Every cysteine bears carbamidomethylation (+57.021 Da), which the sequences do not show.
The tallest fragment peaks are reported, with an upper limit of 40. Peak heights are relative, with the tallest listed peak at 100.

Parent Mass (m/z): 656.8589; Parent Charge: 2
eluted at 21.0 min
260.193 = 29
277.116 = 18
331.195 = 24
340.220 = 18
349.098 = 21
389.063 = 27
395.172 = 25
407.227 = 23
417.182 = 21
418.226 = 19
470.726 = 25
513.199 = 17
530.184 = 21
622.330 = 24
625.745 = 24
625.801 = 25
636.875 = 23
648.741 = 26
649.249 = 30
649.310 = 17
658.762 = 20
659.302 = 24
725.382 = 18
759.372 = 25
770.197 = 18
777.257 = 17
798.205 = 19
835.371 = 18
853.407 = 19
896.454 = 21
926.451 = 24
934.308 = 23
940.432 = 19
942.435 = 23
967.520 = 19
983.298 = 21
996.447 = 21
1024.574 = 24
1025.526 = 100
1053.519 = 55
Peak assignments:
- 260.193: y2 +LK
- 853.407: b8
- 940.432: b9 +S
- 470.726: b9 2+
- 1053.519: b10 +I
- 1025.526: a10
Proposed peptides: {"AQDGDRPLSILK": "25%"}
Precursor neutral mass: 1311.703 Da

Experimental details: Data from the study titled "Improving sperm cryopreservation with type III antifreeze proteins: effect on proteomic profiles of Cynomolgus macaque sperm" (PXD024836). Conditions of this sample: organism: Macaca fascicularis; material: sperm. The digest was prepared with trypsin. These spectra were measured on timsTOF Pro.